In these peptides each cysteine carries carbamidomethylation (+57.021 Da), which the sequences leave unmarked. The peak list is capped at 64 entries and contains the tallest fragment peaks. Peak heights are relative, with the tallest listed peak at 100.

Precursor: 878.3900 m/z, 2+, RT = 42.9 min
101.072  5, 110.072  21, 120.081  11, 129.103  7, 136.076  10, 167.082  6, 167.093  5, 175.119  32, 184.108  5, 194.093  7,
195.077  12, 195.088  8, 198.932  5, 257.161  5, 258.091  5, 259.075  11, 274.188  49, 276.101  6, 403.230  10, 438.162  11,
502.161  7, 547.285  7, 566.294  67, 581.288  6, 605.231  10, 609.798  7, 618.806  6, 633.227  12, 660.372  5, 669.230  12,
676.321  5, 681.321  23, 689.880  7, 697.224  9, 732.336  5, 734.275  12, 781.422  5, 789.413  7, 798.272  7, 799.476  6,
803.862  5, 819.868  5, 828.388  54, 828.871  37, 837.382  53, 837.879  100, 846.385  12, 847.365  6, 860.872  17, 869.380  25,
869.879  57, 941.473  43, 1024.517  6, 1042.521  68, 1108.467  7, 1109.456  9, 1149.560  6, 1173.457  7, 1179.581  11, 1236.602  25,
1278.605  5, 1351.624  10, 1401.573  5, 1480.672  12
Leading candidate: QM[Oxidation]EDGHTLFDYEVR 99%
Mods: oxidation on M2
Calculated monoisotopic mass: 1754.7570 Da
Mass error: +4.8 ppm
Explained intensity: 62%
Backbone bonds with an ion: 12 of 13
Protein: E3 ubiquitin-protein ligase UHRF1 (UHRF1, Q96T88)
Taxon: Homo sapiens
Residues the ladder does not order: Q1-M2
Matched peaks: 101.072: a1; 110.072: imm. H; 120.081: imm. F; 136.076: imm. Y; 167.093: int. GH-28; 175.119: y1; 195.088: int. GH; 257.161: y2-17; 258.091: b2-18; 259.075: b2-17; 274.188: y2; 276.101: b2; 403.230: y3; 502.161: b4-18; 566.294: y4; 581.288: y9-18^2; 609.798: y10-18^2; 618.806: y10^2; 676.321: y11^2; 681.321: y5; 697.224: b6-17; 798.272: b7-17; 828.388: y6; 846.385: precursor-64^2; 869.380: precursor-18^2; 869.879: precursor-17^2; 941.473: y7; 1024.517: y8-18; 1042.521: y8; 1173.457: b10-17; 1179.581: y9; 1236.602: y10; 1351.624: y11; 1480.672: y12

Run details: The biological material was derived from Homo sapiens. Sample details: strain: HEK293; material: cells; extract: total proteome; method: SILAC labelling; fraction: 11. The proteins underwent trypsin digestion. Fragmented using HCD.